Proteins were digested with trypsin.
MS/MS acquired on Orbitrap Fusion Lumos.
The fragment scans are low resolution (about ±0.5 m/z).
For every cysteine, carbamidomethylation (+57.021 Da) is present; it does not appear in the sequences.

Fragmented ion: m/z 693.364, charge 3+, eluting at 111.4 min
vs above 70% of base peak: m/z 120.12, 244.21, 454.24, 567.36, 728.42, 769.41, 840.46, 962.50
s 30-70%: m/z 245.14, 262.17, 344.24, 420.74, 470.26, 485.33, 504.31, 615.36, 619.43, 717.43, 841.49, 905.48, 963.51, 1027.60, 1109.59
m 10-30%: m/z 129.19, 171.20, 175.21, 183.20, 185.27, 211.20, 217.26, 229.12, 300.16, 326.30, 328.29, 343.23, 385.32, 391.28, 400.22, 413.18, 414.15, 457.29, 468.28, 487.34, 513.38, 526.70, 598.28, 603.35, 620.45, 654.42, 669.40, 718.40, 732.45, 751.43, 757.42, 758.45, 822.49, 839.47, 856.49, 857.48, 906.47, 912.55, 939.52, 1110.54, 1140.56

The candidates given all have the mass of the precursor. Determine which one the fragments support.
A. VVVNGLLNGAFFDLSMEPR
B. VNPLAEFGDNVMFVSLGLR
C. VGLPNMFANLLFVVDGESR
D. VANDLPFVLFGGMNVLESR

Option D. Matched b and y ions by option: 3 for A, 2 for B, 6 for C and 15 for D.

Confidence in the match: confident
Peak identities:
175.21  y1
262.17  y2
391.28  y3
504.31  y4
603.35  y5
717.43  y6
905.48  y8
962.50  y9
1109.59  y10
171.20  b2
400.22  b4
513.38  b5
757.42  b7
856.49  b8
485.33  b9^2+
839.47  b8-NH3
120.12  imm(F)
718.40  y6 13C
906.47  y8 13C
963.51  y9 13C
1110.54  y10 13C